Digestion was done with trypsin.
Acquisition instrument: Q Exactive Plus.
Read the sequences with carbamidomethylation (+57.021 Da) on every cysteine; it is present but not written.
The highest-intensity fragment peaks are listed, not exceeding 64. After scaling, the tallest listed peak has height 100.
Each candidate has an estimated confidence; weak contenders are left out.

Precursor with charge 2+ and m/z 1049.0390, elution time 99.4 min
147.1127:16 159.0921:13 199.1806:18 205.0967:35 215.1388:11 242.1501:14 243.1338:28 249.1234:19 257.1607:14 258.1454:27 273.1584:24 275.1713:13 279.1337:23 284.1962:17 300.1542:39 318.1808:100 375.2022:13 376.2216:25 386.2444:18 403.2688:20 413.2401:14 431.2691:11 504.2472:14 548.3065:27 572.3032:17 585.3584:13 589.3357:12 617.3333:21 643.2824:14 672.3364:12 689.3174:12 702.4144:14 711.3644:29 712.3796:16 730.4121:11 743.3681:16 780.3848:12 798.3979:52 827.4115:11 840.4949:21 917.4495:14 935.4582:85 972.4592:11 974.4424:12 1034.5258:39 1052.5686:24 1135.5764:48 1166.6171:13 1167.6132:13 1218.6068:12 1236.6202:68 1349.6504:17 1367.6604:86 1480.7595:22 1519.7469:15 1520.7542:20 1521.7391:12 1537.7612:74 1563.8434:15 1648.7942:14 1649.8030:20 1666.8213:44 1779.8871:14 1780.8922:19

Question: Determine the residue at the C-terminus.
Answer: Lysine (K)

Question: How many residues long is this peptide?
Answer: 19 residues in total.

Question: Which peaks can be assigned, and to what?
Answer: y1 at 147.1127, y2 at 275.1713, y3 at 376.2216, y5 at 548.3065, y6 at 711.3644, y7 at 798.3979, y8 at 935.4582, y9 at 1034.5258, y10 at 1135.5764, y11 at 1236.6202, y12 at 1367.6604, y13 at 1480.7595, y14 at 1537.7612, y15 at 1666.8213, y16 at 1779.8871, b2 at 205.0967, b3 at 318.1808, b4 at 431.2691, b6 at 617.3333, b7 at 730.4121, y2-H2O at 257.1607, y2-NH3 at 258.1454, y7-H2O at 780.3848, y8-H2O at 917.4495, y11-H2O at 1218.6068, y12-H2O at 1349.6504, y14-H2O at 1519.7469, y14-NH3 at 1520.7542, y15-H2O at 1648.7942, y15-NH3 at 1649.8030, a4 at 403.2688, a6 at 589.3357, a7 at 702.4144, int. LE-CO at 215.1388, int. LE at 243.1338, int. GIL at 284.1962, int. LEG at 300.1542, int. GILE at 413.2401, y16 M+1 at 1780.8922

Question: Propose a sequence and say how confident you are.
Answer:
  FGILEGLMTTVHSYTATQK - very high, 99%

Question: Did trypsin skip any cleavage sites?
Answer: Zero.

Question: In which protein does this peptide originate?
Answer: Glyceraldehyde-3-phosphate dehydrogenase (JEQ12_005215, A0A6P7EQ24), residues 235 to 253 (shared; other genes: 1).